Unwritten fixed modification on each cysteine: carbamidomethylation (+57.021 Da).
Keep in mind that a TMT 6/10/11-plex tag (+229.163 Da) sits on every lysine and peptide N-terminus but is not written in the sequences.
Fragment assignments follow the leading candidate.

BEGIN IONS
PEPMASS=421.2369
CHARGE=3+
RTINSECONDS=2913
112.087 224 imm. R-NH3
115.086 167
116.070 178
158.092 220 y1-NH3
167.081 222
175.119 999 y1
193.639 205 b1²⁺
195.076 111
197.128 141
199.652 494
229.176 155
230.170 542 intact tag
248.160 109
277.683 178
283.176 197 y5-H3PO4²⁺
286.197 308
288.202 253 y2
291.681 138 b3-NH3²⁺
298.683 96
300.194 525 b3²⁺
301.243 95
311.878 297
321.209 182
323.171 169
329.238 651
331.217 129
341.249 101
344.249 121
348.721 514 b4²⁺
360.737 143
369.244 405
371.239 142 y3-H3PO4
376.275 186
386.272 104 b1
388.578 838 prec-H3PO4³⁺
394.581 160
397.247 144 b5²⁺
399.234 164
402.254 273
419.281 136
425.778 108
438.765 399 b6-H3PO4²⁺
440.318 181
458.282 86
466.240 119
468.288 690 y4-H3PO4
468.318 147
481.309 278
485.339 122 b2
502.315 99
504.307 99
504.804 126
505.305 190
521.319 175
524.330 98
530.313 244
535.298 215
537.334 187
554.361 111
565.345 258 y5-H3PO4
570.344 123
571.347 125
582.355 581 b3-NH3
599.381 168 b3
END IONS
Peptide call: RVNPPT[Phospho]LR (confidence 0.99)
Modified residues: phosphorylation on T6
Chemical formula: C49[13C]4H94N16[15N]O16P
Bonds covered: 7 of 7
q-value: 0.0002
Taxon: Homo sapiens
Order not fixed by the main ion series: none

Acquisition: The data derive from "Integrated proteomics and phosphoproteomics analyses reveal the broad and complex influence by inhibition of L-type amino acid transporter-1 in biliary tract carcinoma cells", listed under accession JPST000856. The sample was prepared from Homo sapiens. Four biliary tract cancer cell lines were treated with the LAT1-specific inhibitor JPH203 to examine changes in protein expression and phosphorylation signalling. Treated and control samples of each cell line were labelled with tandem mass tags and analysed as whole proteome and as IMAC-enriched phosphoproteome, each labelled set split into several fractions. Sample conditions: strain: HuCCT1; material: biliary tract cancer cells; extract: IMAC phosphopeptide enrichment. For digestion, trypsin was used. The data come from Q Exactive.